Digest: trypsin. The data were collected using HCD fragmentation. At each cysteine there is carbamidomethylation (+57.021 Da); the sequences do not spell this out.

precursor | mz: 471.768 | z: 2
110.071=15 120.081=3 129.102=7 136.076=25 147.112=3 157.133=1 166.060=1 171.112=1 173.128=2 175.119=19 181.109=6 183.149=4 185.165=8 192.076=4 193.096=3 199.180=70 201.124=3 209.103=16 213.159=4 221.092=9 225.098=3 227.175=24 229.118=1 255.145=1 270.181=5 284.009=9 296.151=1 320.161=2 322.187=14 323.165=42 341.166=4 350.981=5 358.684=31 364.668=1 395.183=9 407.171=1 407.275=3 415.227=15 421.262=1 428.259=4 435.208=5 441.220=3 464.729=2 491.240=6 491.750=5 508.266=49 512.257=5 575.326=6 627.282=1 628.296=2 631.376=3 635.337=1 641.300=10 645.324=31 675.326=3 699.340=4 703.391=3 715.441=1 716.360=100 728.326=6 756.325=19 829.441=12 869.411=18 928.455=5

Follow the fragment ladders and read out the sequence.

Taking the precursor at m/z 471.768 with its charge of 2+, we get a neutral mass of 941.521 Da.

Here is the y series, read from the C-terminus and starting from water plus a proton (19.018):
y1 175.119: +156.101 = R
y2 322.187: +147.068 = F
y3 508.266: +186.079 = W
y4 645.324: +137.058 = H
y5 716.360: +71.036 = A
y6 829.441: +113.081 = L/I
From the end of the y ladder to the whole peptide (MH+): 113.09 = L/I

Matched to LIAHWFR, 941.524 Da calc. Note that the steps do not separate L from I.

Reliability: firm, 99%
What each peak is:
m/z 110.071: Imm-H
m/z 120.081: Imm-F
m/z 175.119: y1+
m/z 181.109: AH-CO internal
m/z 199.180: a2+
m/z 209.103: AH internal
m/z 227.175: b2+
m/z 322.187: y2+
m/z 323.165: y4++
m/z 358.684: y5++
m/z 395.183: AHW internal
m/z 415.227: y6++
m/z 491.240: y3-NH3+
m/z 508.266: y3+
m/z 628.296: y4-NH3+
m/z 645.324: y4+
m/z 699.340: y5-NH3+
m/z 716.360: y5+
m/z 829.441: y6+